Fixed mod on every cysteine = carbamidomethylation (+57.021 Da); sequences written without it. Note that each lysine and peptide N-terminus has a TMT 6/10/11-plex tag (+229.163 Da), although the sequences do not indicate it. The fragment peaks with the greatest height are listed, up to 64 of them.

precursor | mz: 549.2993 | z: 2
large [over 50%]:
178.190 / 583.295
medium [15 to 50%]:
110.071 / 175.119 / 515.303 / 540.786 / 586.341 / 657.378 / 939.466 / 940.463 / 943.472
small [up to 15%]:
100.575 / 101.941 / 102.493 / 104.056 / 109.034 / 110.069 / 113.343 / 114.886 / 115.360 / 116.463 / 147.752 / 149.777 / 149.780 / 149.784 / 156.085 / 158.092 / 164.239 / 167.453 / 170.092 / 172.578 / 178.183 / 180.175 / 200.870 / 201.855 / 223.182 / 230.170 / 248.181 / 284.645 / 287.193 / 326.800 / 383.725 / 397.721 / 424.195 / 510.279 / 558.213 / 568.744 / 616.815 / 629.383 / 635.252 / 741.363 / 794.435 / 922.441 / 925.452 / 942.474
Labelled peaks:
y1 +R: 175.119
y5: 583.295
b1 +G: 287.193
b3 +LD: 515.303
b4 +A: 586.341
b5 +A: 657.378
b6 +H: 794.435
b6(2+): 397.721
y1-NH3: 158.092
y3-NH3: 424.195
a5: 629.383
p-NH3(2+): 540.786
imm(H): 110.071
whole tag: 230.170
Peptide: GLDAAHER (0.95)
Mods: only the fixed ones
Precursor mass error: +1.1 ppm
Intensity explained: 43%
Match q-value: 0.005
Protein: Synemin (SYNM, O15061)
Organism: Homo sapiens
Residues whose order the peaks leave open: L2-D3

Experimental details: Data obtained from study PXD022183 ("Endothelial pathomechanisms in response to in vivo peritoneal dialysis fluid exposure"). Species: Homo sapiens. The proteins had been digested by trypsin. Acquisition details: instrument Q Exactive, fragmentation HCD.